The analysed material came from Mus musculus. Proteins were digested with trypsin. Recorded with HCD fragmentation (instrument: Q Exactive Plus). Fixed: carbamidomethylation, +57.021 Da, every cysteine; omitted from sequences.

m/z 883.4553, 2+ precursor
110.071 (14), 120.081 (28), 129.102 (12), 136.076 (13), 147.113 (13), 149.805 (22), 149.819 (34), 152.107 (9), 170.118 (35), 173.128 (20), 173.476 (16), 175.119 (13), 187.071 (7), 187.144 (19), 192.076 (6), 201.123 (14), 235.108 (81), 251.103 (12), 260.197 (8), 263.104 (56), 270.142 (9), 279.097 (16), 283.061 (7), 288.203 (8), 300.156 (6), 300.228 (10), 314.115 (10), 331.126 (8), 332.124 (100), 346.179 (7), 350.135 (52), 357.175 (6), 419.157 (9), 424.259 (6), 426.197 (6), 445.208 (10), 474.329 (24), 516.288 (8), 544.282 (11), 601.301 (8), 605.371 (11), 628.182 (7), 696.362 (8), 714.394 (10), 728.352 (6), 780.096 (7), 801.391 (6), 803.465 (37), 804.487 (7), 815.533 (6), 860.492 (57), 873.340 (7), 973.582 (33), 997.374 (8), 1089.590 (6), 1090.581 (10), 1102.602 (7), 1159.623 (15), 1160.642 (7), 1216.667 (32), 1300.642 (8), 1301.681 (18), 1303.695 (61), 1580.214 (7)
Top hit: DFSISGGELGPTMK[hydroxyisobutyryl]LK
Probability: 90%
Runners-up: none
Chemical formula: C78H128N18O26S | Calculated mass: 1764.8968 Da | Bonds covered: 11 of 15 | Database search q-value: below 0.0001 | Precursor neutral mass: 1764.896 Da
Peak identities: [(147.11, "y(1) +K"), (260.20, "y(2) +L"), (474.33, "y(3) +K[hydroxyisobutyryl]"), (605.37, "y(4) +M"), (803.47, "y(6) +PT"), (860.49, "y(7) +G"), (973.58, "y(8) +L"), (1216.67, "y(11) +GGE"), (1303.70, "y(12) +S"), (263.10, "b(2) +DF"), (350.14, "b(3) +S"), (129.10, "y(1)-H2O"), (332.12, "b(3)-H2O"), (445.21, "b(4)-H2O"), (801.39, "b(15)-H2O^2"), (235.11, "a(2)"), (173.13, "internal SI-CO"), (187.07, "internal GE"), (201.12, "internal SI"), (300.16, "internal GEL"), (331.13, "internal SGGE"), (346.18, "internal MK[hydroxyisobutyryl]"), (357.18, "internal GGEL"), (544.28, "internal PTMK[hydroxyisobutyryl]"), (120.08, "F immonium")]